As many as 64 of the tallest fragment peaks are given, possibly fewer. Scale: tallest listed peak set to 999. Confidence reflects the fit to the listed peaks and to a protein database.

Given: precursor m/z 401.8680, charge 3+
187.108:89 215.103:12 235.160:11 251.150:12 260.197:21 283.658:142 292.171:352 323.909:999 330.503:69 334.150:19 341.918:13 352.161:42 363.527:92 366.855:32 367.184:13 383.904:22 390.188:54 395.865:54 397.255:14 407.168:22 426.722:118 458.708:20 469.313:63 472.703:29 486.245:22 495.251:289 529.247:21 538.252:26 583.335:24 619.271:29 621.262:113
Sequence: DVHGPDWHLK
Estimated confidence: confident, 99%
Alternatives: none found
Formula: C55H78N16O15 | Intensity explained: 55% | Protein's organism: Homo sapiens | Measured neutral mass: 1202.582 Da
Ions assigned:
187.108 a2
215.103 b2
251.150 int(HL)
260.197 y2
283.658 y4-NH3^2+
292.171 y4^2+
330.503 y8^3+
334.150 b3-H2O
352.161 b3
363.527 y9^3+
395.865 precursor-H2O^3+
397.255 y3
407.168 int(HGPD)
426.722 y7^2+
472.703 b8^2+
486.245 y8-H2O^2+
495.251 y8^2+
529.247 b9^2+
583.335 y4
621.262 b6

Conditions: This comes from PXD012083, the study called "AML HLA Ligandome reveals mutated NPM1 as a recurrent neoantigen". Sample: Homo sapiens. Experimental condition: material: peripheral blood mononuclear cells; clinical group: acute myeloid leukemia; extract: HLA-bound peptides (immunoprecipitation). Protease treatment was omitted before the peptides were measured. Fragmentation | CID.